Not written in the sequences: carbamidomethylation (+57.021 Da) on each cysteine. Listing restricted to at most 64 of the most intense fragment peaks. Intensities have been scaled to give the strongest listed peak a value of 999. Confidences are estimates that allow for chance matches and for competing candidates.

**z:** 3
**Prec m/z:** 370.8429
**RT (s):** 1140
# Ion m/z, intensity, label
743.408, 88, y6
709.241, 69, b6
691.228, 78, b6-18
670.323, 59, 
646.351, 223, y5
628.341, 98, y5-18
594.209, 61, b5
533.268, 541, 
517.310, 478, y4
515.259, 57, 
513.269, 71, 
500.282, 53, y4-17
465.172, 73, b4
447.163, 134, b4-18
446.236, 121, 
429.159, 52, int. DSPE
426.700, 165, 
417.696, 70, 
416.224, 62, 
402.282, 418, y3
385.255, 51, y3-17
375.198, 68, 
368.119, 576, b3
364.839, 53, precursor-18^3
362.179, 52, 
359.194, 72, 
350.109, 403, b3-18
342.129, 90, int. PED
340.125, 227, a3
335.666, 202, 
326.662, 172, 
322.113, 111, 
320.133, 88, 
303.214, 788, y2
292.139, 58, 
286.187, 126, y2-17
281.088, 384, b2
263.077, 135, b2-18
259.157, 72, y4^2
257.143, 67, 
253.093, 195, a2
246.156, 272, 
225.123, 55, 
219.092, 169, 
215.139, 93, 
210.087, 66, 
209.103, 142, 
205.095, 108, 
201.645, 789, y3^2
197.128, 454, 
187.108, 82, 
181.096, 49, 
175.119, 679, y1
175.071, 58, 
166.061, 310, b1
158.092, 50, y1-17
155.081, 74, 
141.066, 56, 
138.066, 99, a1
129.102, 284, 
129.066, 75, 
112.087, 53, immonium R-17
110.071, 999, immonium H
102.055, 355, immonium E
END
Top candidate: (fo)-HDSPEDVKR 90%
Molecular formula: C45H71N15O18
Theoretical neutral mass: 1109.5102 Da
Precursor mass error: -2.9 ppm
Intensity explained: 67%
Backbone bonds with an ion: 8 of 8
From protein: Stress-induced-phosphoprotein 1 (STIP1, P31948)
Protein positions: 479-487
Species: Homo sapiens
Order not fixed by the main ion series: none

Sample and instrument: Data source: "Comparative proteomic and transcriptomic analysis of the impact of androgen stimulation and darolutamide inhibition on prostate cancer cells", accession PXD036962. Source organism: Homo sapiens. VCaP cells lysed in 5% SDS, trypsin digestion (S-trap), high-pH reverse phase fractionation into 6 fractions, 2 h nanoLC-MS/MS on Q Exactive Plus, label-free quantification with MaxQuant. Sample details: strain: VCaP; material: prostate cancer cell line. Proteolytic enzyme: trypsin. Spectra were recorded on Q Exactive Plus using HCD fragmentation.